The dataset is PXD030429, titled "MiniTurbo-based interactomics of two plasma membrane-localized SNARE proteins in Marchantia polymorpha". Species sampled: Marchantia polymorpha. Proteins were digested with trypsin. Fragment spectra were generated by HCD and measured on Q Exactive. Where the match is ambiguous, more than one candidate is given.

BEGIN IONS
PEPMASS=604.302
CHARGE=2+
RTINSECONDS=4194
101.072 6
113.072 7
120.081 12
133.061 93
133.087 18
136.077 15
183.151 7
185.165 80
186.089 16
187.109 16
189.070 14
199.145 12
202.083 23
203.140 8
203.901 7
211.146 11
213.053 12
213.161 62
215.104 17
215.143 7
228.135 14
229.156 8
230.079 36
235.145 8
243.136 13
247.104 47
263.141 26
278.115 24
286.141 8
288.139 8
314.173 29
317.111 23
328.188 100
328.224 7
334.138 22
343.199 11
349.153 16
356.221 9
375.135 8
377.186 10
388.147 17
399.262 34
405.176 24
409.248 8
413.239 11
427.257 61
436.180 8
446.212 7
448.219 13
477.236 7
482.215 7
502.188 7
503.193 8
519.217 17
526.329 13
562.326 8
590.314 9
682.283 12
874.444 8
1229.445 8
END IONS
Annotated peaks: 133.061 is y1, 247.104 is y2, 334.138 is y3, 405.176 is y4, 519.217 is y5, 682.283 is y6, 213.161 is b2, 328.188 is b3, 427.257 is b4, 526.329 is b5, 230.079 is y2-NH3, 317.111 is y3-NH3, 388.147 is y4-NH3, 502.188 is y5-NH3, 409.248 is b4-H2O, 185.165 is a2, 399.262 is a4, 186.089 is internal NA, 187.109 is internal DV-CO, 199.145 is internal VV, 202.083 is internal SN, 215.104 is internal DV, 235.145 is internal VY-CO, 263.141 is internal VY, 278.115 is internal YN, 314.173 is internal DVV, 349.153 is internal YNA, 377.186 is internal VYN, 448.219 is internal VYNA, 477.236 is internal DVVY, 136.077 is immonium Y
Proposed peptides:
* VLDVVYNASNN: 0.99
Modifications: none; Molecular formula: C52H82N14O19; Intensity explained: 77%; Bonds covered: 9 of 10; Observed mass: 1206.589 Da; Specificity: one end was not made by the enzyme; Residues the ladder does not order: V1-L2